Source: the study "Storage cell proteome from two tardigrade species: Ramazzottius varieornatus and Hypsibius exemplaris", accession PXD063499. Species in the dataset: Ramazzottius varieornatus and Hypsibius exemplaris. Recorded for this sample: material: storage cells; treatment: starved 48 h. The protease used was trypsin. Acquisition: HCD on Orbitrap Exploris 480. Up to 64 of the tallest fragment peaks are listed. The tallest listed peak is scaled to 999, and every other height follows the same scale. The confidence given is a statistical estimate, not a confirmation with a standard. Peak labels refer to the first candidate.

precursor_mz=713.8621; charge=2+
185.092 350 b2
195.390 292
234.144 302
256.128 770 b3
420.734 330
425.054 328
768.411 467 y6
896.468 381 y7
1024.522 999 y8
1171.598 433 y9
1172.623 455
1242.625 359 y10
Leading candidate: SPAFQQFELFGR [0.90]
Calculated monoisotopic mass: 1425.7041 Da; Precursor error: +3.9 ppm; Matched intensity: 69%; Order not shown by the fragments: S1-P2, F7-R12